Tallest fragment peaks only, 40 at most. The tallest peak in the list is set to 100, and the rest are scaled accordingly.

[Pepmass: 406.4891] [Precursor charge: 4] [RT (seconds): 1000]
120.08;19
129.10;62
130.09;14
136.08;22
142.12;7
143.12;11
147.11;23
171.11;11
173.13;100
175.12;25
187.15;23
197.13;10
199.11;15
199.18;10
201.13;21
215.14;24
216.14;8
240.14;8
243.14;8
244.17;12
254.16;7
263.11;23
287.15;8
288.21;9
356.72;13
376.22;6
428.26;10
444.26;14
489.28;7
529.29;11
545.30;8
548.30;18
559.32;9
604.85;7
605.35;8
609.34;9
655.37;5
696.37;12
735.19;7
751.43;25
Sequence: SILTLSKEPGHQKGK
Probability: 90%
Mods: none | Elemental formula: C71H123N21O22 | Monoisotopic mass: 1621.9152 Da | Share of listed intensity explained: 45% | Bond coverage: 6 of 14 | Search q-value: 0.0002 | From protein: Structure-specific endonuclease subunit SLX4 (SLX4, Q8IY92) | Protein positions: 1087-1101 | Neutral mass: 1621.927 Da | Order taken from the database: S1-I2, S6-E8, P9-G14
Explained peaks:
* 129.10 = y1-H2O
* 130.09 = y1-NH3
* 147.11 = y1
* 173.13 = a2
* 201.13 = b2
* 376.22 = y7++
* 548.30 = y10++
* 604.85 = y11++
* 605.35 = y11++ 13C
* 655.37 = y12++
* 751.43 = y7

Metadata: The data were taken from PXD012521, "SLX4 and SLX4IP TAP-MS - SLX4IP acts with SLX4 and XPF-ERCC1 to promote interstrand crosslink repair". The sample derives from Homo sapiens. Sample conditions: strain: HEK293T; material: cells; treatment: untreated; extract: tandem affinity purification (streptavidin and S-protein beads). Proteins were subjected to digestion with trypsin. Fragmentation was carried out by HCD, with Q Exactive as the instrument.